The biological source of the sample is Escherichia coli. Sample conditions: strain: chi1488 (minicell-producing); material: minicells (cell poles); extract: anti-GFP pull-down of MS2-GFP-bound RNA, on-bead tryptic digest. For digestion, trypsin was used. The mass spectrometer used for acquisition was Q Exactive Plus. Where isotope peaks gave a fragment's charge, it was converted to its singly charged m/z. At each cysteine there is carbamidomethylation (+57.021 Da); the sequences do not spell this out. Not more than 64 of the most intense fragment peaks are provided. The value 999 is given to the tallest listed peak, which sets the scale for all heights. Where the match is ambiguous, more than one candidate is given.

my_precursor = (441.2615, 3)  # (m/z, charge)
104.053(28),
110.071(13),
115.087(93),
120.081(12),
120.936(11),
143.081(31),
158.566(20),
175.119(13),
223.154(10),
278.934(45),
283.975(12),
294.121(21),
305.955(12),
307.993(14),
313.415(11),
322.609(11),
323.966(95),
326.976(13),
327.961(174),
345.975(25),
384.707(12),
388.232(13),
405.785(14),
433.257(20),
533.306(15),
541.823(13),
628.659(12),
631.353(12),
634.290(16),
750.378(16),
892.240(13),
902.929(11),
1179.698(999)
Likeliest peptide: AAPVRPKGDGVVR
Reliability: 0.90
Molecular formula: C57H100N20O16; Theoretical neutral mass: 1320.7626 Da; Matched intensity: 64%; Backbone bonds with an ion: 3 of 12; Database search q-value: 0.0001; From protein: Uncharacterized protein YciH (yciH, P08245); Precursor neutral mass: 1320.763 Da; Order not fixed by the main ion series: V4-V12
Assigned peaks: [(175.119, "y1"), (541.823, "y10++"), (1179.698, "y11"), (143.081, "b2"), (533.306, "y10-NH3++"), (115.087, "a2")]